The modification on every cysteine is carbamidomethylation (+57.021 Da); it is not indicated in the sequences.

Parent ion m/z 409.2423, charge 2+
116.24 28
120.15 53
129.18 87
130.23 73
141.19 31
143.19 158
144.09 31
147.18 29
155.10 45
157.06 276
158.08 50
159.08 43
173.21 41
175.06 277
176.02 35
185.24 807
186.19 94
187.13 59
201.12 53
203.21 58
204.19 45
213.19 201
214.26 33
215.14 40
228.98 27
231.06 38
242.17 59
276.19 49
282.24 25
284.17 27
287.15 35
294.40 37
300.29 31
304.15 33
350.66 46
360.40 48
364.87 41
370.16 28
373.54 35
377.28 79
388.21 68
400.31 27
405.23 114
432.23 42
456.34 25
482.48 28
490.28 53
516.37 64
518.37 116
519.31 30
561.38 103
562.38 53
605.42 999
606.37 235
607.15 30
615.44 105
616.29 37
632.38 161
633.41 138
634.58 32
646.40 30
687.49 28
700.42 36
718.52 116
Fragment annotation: 175.06 -> y1, 304.15 -> y2, 405.23 -> y3, 518.37 -> y4, 605.42 -> y5, 718.52 -> y6, 213.19 -> b2, 300.29 -> b3, 157.06 -> y1-H2O, 287.15 -> y2-NH3, 388.21 -> y3-NH3, 700.42 -> y6-H2O, 282.24 -> b3-H2O, 185.24 -> a2, 615.44 -> a6, 519.31 -> y4 isotope, 606.37 -> y5 isotope
Assignment: VLSITER
Conf.: confident, 99%
Mods: none
Chemical formula: C35H64N10O12
Calculated monoisotopic mass: 816.4705 Da
Error: -0.6 ppm
Explained intensity: 59%
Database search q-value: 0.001
Observed mass: 816.470 Da
Stretches of unproven order: none

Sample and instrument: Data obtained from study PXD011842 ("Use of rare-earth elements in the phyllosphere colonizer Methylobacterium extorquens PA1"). Sample source (organism): Methylorubrum extorquens PA1. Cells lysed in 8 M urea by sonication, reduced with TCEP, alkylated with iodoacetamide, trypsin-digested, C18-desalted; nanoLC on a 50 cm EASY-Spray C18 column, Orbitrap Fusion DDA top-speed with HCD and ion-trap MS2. Sample details: strain: PA1; material: bacterial cells. Enzyme: trypsin. Acquisition: HCD on Orbitrap Fusion. MS2 resolution: low (0.5 m/z tolerance).